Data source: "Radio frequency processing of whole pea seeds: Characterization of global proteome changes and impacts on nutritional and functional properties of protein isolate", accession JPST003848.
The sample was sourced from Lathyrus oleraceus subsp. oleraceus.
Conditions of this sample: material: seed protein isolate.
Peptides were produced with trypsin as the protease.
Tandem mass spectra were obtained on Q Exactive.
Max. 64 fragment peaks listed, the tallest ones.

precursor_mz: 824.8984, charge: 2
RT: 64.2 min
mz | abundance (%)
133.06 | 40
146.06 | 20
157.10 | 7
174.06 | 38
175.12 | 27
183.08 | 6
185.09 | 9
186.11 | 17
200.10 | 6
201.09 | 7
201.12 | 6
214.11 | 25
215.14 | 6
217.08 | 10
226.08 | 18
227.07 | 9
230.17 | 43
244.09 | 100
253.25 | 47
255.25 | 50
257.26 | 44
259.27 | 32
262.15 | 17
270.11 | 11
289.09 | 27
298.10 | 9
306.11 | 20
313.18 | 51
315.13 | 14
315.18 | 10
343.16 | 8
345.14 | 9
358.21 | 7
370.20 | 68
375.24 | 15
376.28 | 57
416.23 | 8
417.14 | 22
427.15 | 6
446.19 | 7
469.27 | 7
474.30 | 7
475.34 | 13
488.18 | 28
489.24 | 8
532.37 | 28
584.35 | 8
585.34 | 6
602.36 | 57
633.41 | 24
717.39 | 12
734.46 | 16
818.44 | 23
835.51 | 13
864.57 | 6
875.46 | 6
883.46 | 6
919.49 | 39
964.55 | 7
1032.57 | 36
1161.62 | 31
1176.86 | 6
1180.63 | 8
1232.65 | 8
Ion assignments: y1 +R = 175.12; y2 +S = 262.15; y3 +L = 375.24; y4 +V = 474.30; y5 +Q = 602.36; y6 +D = 717.39; y7 +T = 818.44; y8 +T = 919.49; y9 +L = 1032.57; y10 +E = 1161.62; y11 +A = 1232.65; b1 +(+42.01)-M = 174.06; b2 +D = 289.09; b3 +Q = 417.14; b4 +A = 488.18; y3-NH3 = 358.21; y5-H2O = 584.35; y5-NH3 = 585.34; a1 = 146.06; internal DQA = 315.13; internal DQV = 343.16; internal TDQ = 345.14; internal TTDQ = 446.19
Peptide call: (+42.01)-MDQAELTTDQVLSR
Est. probability: 99%
Modifications: acetylation on the N-terminus | Elemental formula: C67H113N19O27S | Precursor error: +2.9 ppm | Bond coverage: 13 of 13 | Organism: Pisum sativum | Neutral mass: 1647.782 Da | Order not shown by the fragments: none